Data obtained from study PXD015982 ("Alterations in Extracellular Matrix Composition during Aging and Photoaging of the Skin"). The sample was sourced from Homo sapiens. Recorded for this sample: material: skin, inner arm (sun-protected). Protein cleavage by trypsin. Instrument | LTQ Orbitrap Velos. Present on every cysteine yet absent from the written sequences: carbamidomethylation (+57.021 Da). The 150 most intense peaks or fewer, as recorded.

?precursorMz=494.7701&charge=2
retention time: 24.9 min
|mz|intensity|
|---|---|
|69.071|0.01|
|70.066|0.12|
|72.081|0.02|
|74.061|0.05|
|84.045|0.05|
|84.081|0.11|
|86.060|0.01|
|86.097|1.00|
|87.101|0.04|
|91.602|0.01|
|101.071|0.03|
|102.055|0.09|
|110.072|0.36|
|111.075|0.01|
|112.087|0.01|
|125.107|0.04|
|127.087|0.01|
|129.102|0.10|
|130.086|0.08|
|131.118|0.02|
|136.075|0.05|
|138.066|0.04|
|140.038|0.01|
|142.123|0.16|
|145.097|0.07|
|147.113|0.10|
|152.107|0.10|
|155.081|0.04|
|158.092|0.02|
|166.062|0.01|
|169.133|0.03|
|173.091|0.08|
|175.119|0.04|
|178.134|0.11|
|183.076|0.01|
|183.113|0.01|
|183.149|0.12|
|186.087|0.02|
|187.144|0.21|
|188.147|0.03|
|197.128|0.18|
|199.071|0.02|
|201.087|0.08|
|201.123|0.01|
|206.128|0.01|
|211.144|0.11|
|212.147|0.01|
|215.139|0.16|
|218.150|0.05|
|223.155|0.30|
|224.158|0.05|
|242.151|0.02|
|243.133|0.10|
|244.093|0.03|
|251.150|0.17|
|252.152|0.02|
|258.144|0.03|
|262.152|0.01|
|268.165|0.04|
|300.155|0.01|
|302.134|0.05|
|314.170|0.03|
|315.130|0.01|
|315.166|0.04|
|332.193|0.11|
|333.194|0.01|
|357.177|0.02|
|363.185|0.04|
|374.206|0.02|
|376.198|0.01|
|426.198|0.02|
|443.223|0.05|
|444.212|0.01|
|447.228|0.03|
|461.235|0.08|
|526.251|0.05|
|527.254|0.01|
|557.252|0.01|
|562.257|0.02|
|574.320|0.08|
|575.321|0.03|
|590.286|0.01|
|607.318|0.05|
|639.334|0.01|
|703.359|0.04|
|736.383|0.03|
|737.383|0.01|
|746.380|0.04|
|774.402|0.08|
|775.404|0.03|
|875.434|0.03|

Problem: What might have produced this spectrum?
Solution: LTAEIENAK [0.99]

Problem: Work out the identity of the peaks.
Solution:
- L/I immonium, 86.10
- a2, 187.14
- b2-H2O, 197.13
- b2, 215.14
- K-NH3 immonium, 84.08
- y3, 332.19
- y1, 147.11
- y1-H2O, 129.10
- internal-EI, 243.13
- E immonium, 102.06
- internal-AE, 201.09
- y1-NH3, 130.09
- internal-TA, 173.09
- y5, 574.32
- y4, 461.24
- y7, 774.40
- internal-TA-CO, 145.10
- y2, 218.15
- T immonium, 74.06
- internal-TAE, 302.13
- y4-H2O, 443.22
- E-H2O immonium, 84.05
- y3-NH3, 315.17
- y6, 703.36
- L/I immonium iso1, 87.10
- internal-TA-H2O, 155.08
- b3-H2O, 268.17
- internal-EN, 244.09
- a2 iso1, 188.15
- internal-AEI, 314.17
- y5 iso1, 575.32
- y7 iso1, 775.40
- internal-NA-CO, 158.09
- internal-IEN, 357.18
- internal-NA, 186.09
- y3 iso1, 333.19
- internal-ENA, 315.13
- y4-NH3, 444.21
- b6-H2O, 639.33
- internal-AE-H2O, 183.08
- y2-NH3, 201.12

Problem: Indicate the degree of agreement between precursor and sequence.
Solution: Theory gives m/z 494.7691; the error is then +2.0 ppm.

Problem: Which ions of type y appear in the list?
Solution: y1, y2, y3, y4, y5, y6 and y7.

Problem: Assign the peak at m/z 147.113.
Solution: m/z 147.113 represents y1, namely the last residue (K), charge 1+.